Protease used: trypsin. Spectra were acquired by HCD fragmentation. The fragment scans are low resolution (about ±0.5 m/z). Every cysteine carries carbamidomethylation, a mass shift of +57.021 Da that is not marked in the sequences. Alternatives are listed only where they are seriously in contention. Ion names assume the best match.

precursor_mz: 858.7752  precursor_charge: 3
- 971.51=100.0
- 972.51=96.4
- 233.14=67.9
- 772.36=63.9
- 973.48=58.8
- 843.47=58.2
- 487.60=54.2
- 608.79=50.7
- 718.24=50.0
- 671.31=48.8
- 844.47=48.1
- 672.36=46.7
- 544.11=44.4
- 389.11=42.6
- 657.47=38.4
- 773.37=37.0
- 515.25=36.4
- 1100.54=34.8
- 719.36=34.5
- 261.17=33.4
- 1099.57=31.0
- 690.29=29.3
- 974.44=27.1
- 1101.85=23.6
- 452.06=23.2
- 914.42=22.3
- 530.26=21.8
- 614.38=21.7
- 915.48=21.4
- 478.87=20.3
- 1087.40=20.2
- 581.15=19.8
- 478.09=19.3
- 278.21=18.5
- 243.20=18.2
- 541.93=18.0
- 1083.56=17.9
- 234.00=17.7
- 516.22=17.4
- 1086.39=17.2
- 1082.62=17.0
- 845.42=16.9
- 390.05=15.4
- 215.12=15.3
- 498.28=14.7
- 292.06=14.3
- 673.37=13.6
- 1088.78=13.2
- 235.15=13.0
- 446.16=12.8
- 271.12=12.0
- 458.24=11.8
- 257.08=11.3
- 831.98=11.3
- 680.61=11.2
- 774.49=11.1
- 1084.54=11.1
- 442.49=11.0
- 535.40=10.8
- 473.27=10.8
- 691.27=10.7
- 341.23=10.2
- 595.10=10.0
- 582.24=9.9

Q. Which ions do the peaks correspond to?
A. 215.12 a2, 243.20 b2, 271.12 y2-NH3, 458.24 y4, 498.28 y5-NH3, 515.25 y5, 581.15 b5, 582.24 b5 iso1, 614.38 y6, 671.31 y7, 680.61 y14²⁺, 690.29 a6, 718.24 b6, 772.36 y8, 773.37 y8 iso1, 843.47 y9, 914.42 y10, 971.51 y11, 1086.39 b10, 1087.40 b22²⁺, 1099.57 y12

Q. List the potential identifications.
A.
1) IESHNHPSALEPYQGAATGVGGIIR	firm

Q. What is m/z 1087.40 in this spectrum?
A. The annotation at m/z 1087.40 is b22²⁺, which stands for the first 22 residues (IESHNHPSALEPYQGAATGVGG), charge 2+.

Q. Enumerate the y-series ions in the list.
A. y4, y5, y6, y7, y8, y9, y10, y11, y12 and y14.